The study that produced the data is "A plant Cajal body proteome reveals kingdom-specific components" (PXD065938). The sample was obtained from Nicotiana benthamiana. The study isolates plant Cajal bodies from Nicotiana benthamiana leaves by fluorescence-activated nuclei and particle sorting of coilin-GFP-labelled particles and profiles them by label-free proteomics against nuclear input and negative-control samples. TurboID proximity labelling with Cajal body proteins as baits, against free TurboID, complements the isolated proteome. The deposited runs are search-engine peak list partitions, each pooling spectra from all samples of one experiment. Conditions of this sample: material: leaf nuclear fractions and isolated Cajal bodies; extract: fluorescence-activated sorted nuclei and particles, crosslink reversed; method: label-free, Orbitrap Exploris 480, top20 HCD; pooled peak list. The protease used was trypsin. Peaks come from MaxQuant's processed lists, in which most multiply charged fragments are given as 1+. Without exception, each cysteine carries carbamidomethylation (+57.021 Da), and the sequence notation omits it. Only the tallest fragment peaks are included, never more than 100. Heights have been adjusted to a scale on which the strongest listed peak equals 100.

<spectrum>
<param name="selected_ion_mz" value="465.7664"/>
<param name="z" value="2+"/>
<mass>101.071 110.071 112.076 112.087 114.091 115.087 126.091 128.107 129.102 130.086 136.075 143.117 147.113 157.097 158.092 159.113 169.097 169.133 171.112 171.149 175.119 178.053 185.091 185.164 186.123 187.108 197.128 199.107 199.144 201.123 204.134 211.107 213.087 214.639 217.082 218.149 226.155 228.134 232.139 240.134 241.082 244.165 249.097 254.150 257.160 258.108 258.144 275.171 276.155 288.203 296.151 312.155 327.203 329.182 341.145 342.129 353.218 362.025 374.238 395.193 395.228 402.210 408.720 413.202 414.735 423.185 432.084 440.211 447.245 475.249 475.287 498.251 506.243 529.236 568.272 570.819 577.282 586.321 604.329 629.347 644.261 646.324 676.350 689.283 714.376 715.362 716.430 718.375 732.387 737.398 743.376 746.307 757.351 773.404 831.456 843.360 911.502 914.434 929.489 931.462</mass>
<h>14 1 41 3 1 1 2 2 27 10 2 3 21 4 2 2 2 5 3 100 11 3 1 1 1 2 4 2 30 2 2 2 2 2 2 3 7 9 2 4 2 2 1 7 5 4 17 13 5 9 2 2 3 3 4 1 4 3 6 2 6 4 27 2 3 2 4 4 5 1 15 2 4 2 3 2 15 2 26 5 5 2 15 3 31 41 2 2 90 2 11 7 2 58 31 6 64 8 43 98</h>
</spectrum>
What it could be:
* VVQETVQK	99%
Mods: none
Theoretical neutral mass: 929.5182 Da
Error: +0.1 ppm
Share of listed intensity explained: 46%
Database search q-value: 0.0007
Protein match: Transcription initiation factor IIB-2-like (LOC104222570, A0A1U7W0I5)
Location: 226-233
Observed mass: 929.518 Da
Order not fixed by the main ion series: none
Marked peaks: imm Q (101.07), y1-H2O (129.10), y1-NH3 (130.09), y1 (147.11), a2 (171.15), b2 (199.14), TV internal (201.12), VQ internal (228.13), y2-H2O (257.16), QE internal (258.11), y2-NH3 (258.14), y2 (275.17), b3 (327.20), TVQ internal (329.18), y3 (374.24), y4 (475.29), y5-H2O (586.32), y5 (604.33), y6-H2O (714.38), y6-NH3 (715.36), y6 (732.39), y7 (831.46)